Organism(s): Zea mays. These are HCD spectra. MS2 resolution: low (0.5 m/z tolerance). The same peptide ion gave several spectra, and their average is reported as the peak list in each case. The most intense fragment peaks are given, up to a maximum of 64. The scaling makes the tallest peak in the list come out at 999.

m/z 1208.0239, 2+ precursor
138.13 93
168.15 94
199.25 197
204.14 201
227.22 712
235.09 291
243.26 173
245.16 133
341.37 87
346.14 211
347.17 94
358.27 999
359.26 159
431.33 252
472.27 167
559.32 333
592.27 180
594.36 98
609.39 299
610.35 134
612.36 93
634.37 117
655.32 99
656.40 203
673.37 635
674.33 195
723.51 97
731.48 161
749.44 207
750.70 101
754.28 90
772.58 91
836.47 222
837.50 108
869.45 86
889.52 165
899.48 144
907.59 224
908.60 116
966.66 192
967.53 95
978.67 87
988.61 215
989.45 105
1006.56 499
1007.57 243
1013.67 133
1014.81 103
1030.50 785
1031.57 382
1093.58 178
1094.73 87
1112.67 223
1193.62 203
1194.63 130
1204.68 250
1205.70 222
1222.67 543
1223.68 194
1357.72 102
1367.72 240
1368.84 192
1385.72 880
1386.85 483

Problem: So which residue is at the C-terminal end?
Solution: It is leucine or isoleucine (L/I).

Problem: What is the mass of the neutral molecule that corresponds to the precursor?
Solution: 2414.033 Da, which is the difference m/z − 1.00728 multiplied by 2.

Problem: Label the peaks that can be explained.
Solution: 235.09 = b2; 243.26 = y2-H2O; 358.27 = y3; 359.26 = y3 iso1; 472.27 = y4; 634.37 = b6; 731.48 = b7-H2O; 749.44 = b7; 836.47 = b8; 837.50 = b8 iso1; 889.52 = b9-H2O; 907.59 = b9; 908.60 = b9 iso1; 988.61 = b10-H2O; 1006.56 = b10; 1007.57 = b10 iso1; 1030.50 = y9; 1031.57 = y9 iso1; 1093.58 = b11; 1094.73 = b11 iso1; 1193.62 = y10; 1194.63 = y10 iso1; 1204.68 = b12-H2O; 1205.70 = b12-H2O iso1; 1222.67 = b12; 1223.68 = b12 iso1; 1357.72 = a13; 1367.72 = b13-H2O; 1368.84 = b13-H2O iso1; 1385.72 = b13; 1386.85 = b13 iso1

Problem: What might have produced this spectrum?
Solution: HPEQAADSAVSEYPM[Oxidation]GEQNPEI
Confidence: very high, 99%
Other possibilities: -

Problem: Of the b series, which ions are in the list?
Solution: b2, b6, b7, b8, b9, b10, b11, b12 and b13.

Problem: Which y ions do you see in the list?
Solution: y3, y4, y9 and y10.